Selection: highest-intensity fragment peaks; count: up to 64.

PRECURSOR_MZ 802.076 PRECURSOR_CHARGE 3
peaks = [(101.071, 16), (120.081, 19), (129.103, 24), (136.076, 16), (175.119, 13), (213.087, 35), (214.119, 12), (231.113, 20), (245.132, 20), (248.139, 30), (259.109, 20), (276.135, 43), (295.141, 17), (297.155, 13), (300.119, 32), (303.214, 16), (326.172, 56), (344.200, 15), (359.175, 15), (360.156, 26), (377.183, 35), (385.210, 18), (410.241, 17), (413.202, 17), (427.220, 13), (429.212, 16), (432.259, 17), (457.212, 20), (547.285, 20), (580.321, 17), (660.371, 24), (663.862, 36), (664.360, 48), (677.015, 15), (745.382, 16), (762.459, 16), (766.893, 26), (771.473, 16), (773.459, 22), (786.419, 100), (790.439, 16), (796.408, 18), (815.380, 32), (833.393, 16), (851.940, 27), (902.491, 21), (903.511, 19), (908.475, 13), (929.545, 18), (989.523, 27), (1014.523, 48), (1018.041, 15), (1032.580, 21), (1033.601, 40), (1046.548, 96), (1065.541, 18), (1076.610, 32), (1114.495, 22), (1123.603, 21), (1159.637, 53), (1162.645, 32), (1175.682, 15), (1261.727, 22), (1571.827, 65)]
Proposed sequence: QFTPDLMPSDILGSEILDEKR
Est. probability: 0.99
Calculated monoisotopic mass: 2403.1992 Da | Explained intensity: 64% | Backbone bonds with an ion: 15 of 20 | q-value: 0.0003 | Protein match: ATPase associated with various cellular activities AAA_3 (Celly_0467, F0R9I0) | Observed mass: 2403.206 Da | Peptide ends: one end was not made by the enzyme
Peak identities: a1 at 101.071; imm(F) at 120.081; y1 at 175.119; internal PD at 213.087; internal LM at 245.132; a2 at 248.139; b2-NH3 at 259.109; b2 at 276.135; internal PSD at 300.119; y2 at 303.214; internal PDL at 326.172; b3-H2O at 359.175; b3-NH3 at 360.156; b3 at 377.183; internal PSDI at 413.202; internal TPDL at 427.220; y3 at 432.259; b4-NH3 at 457.212; y4 at 547.285; y10++ at 580.321; y5 at 660.371; y6 at 773.459; y14++ at 786.419; p-NH3+++ at 796.408; b7-H2O at 815.380; b7 at 833.393; y15++ at 851.940; y7 at 902.491; y16++ at 908.475; y8 at 989.523; y18++ at 1014.523; y9 at 1046.548; b10-H2O at 1114.495; y10 at 1159.637; y14 at 1571.827

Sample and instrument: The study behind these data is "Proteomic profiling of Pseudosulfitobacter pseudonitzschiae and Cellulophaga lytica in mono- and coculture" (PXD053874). The study's record names Cellulophaga lytica and Pseudosulfitobacter pseudonitzschiae. Sample details: material: cells from agar colonies; medium: RMAR agar (1.2% agar). Enzyme: trypsin. Spectra were acquired by HCD fragmentation; the instrument was Orbitrap Exploris 480.